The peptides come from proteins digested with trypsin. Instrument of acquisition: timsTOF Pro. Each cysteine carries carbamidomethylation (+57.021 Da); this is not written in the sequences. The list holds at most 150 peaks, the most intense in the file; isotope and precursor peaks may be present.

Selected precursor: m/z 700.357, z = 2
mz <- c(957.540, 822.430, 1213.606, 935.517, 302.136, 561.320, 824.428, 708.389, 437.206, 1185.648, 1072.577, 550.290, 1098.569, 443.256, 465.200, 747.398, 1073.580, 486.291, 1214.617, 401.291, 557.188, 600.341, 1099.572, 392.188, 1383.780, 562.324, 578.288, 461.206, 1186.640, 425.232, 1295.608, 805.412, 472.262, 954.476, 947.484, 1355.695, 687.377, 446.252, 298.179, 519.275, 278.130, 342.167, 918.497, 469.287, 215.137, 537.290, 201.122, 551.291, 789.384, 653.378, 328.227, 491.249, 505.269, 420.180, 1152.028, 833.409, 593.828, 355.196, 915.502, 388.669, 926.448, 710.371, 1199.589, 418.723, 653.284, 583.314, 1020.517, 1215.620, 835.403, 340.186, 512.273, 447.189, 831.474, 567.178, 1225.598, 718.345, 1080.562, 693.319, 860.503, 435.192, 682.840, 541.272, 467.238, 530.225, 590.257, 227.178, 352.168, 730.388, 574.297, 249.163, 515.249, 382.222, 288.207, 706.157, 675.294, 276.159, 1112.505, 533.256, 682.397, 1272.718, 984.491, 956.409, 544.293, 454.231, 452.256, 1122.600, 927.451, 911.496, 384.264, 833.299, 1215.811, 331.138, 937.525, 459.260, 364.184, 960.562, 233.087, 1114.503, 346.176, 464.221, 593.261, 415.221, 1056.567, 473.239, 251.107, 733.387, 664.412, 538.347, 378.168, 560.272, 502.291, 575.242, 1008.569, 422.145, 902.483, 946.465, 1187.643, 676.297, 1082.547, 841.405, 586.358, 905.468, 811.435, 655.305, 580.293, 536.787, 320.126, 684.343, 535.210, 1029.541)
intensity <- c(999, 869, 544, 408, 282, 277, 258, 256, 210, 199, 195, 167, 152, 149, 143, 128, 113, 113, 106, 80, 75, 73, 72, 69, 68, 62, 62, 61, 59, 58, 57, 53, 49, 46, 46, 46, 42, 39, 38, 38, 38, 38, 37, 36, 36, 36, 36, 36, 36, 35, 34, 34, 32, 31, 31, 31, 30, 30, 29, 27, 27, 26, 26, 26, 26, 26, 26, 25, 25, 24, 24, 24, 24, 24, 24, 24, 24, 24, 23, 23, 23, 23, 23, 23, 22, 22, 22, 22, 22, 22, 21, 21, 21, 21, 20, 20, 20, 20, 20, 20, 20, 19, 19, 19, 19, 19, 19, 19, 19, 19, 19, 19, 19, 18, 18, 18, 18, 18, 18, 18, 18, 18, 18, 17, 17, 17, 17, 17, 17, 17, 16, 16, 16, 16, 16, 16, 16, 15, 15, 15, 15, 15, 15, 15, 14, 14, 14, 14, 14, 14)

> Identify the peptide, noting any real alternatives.
* SVDYLNFCLLR	confident

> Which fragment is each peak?
288.207 = y2, 401.291 = y3, 561.320 = y4, 708.389 = y5, 822.430 = y6, 935.517 = y7, 1098.569 = y8, 1213.606 = y9, 302.136 = b3, 465.200 = b4, 578.288 = b5, 1112.505 = b9, 1225.598 = b10, 384.264 = y3-17, 544.293 = y4-17, 805.412 = y6-17, 918.497 = y7-17, 447.189 = b4-18, 560.272 = b5-18, 675.294 = b6-17, 437.206 = a4, 550.290 = a5, 227.178 = internal LL, 378.168 = internal VDY, 491.249 = internal VDYL, 551.291 = a5+i, 562.324 = y4+i, 676.297 = b6-17+i, 1099.572 = y8+i, 1214.617 = y9+i, 1215.620 = y9+2i